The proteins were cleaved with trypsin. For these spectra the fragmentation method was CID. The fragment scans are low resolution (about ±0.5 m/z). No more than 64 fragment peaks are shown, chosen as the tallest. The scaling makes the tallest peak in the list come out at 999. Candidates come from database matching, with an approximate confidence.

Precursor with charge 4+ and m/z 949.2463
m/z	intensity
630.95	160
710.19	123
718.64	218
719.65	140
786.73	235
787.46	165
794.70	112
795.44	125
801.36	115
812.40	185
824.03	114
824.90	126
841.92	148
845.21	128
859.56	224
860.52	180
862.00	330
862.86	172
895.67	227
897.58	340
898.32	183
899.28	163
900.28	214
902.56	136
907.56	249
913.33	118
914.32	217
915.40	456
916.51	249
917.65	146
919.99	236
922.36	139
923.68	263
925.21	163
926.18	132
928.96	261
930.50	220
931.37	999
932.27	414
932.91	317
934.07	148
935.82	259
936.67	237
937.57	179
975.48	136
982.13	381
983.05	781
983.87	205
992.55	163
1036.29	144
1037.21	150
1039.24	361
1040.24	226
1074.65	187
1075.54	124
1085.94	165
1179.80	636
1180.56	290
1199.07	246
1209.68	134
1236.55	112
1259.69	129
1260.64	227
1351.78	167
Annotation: {"812.40": "y7", "862.00": "y15 2+", "897.58": "y16 2+", "1039.24": "y19 2+", "1074.65": "y20 2+", "1179.80": "y22 2+", "824.03": "b16 2+", "859.56": "b17 2+", "795.44": "y7-NH3"}
Best candidate: ISPAIDHLDASDSNPLALGLAVVENLNELQAELHSK
ID confidence: probable, 90%
Molecular formula: C165H269N45O57
Theoretical neutral mass: 3792.9534 Da
Matched intensity: 17%
Cleavages seen: 6 of 35
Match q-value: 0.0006
Measured neutral mass: 3792.956 Da